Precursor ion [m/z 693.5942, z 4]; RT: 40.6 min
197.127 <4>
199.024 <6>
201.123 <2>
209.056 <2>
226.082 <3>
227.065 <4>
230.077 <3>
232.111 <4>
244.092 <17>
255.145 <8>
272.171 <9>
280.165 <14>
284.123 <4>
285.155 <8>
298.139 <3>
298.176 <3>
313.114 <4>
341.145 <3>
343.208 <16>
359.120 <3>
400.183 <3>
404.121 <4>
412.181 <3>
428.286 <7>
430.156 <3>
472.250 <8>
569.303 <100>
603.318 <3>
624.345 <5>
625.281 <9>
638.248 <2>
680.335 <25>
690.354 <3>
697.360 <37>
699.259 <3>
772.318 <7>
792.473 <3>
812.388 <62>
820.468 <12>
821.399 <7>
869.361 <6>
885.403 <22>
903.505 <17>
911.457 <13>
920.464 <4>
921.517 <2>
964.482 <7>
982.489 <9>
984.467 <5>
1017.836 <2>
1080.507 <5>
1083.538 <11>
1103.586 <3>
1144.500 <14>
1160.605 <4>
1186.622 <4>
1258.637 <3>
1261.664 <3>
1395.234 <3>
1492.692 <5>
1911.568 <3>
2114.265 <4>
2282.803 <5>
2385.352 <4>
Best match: AVNDEGPGEPTRPTAPVTAVDQPEAPR
P(correct): 99%
Other possibilities: none found
PTMs: none
Precursor mass error: -1.6 ppm
What each peak is: PV internal at 197.127; VT internal at 201.123; ND internal at 230.077; DQ internal at 244.092; y2-NH3 at 255.145; y2 at 272.171; PVT-H2O internal at 280.165; EGP internal at 284.123; b3 at 285.155; PEA internal at 298.139; PVT internal at 298.176; DQP internal at 341.145; y3 at 343.208; NDE internal at 359.120; b4 at 400.183; y4 at 472.250; y5 at 569.303; PTRPTA internal at 624.345; y6-NH3 at 680.335; y6 at 697.360; y7 at 812.388; b9 at 869.361; y8 at 911.457; y9-H2O at 964.482; y9 at 982.489; y10 at 1083.538; b15 at 1492.692

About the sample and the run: The origin of the sample is Schistosoma mansoni. The protease here was trypsin. The instrument was Q Exactive HF.